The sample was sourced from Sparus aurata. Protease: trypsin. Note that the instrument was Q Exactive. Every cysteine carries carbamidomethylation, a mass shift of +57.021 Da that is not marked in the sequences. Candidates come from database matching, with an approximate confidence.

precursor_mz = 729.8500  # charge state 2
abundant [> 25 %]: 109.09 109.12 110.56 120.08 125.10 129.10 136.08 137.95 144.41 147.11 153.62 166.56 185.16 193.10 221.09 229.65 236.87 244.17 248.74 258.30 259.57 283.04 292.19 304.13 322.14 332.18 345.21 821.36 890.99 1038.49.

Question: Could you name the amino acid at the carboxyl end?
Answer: That is lysine (K).

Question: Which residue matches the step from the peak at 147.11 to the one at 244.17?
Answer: A residue mass of 97.05, that of proline (P), matches the observed gap of 97.06.

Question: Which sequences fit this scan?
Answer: GYTVCADAYLTPK [0.99]

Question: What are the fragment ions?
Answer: y(1)-H2O at 129.10 | imm. Y at 136.08 | y(1) at 147.11 | a(2) at 193.10 | b(2) at 221.09 | y(2) at 244.17 | b(3)-H2O at 304.13 | b(3) at 322.14 | y(3) at 345.21 | y(9) at 1038.49

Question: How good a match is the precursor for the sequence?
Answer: Using the theoretical m/z of 729.8503, one obtains an error of -0.4 ppm.

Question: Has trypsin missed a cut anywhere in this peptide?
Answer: Zero.

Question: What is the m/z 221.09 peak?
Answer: m/z 221.09: b(2), the first 2 residues (GY), charge 1+.

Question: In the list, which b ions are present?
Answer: b2 and b3.